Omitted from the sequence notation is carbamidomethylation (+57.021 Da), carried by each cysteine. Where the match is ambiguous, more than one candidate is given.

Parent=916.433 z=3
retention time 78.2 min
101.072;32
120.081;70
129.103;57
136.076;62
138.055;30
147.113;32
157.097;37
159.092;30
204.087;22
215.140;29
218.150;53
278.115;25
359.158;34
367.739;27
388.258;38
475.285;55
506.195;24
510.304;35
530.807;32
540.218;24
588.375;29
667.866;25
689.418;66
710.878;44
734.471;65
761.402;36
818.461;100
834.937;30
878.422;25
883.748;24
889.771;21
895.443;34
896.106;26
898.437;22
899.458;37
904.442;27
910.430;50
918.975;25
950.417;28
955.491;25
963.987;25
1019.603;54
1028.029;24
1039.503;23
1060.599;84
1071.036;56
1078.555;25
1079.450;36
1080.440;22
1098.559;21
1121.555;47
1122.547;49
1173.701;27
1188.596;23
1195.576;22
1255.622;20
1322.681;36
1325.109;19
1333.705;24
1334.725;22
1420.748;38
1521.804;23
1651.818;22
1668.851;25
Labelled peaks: 1060.599 y10 | 530.807 y10^2 | 1173.701 y11 | 1333.705 y12 | 1420.748 y13 | 710.878 y13^2 | 1521.804 y14 | 761.402 y14^2 | 1668.851 y15 | 834.937 y15^2 | 899.458 y16^2 | 1071.036 y19^2 | 1121.555 y20^2 | 157.097 b2 | 359.158 b4 | 506.195 b5 | 1079.450 b10 | 1651.818 y15-17 | 129.103 a2 | 910.430 p-18^3 | 101.072 Imm-Q | 120.081 Imm-F
Leading candidate: VGSDM[Oxidation]TSQQEFTSCLKETLSGLAKN
Certainty: 0.90
Modified residues: oxidation on M5 | Calculated monoisotopic mass: 2746.2790 Da | Bonds covered: 11 of 24 | Taxon: Homo sapiens | Precursor neutral mass: 2746.277 Da | Order not fixed by the main ion series: V1-G2, S3-D4, S7-Q9, K16-N25

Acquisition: Sample species: Homo sapiens. Recorded for this sample: extract: K-GG peptide immunoprecipitation; dose: 5 mg protein input. The experiment used HCD for fragmentation.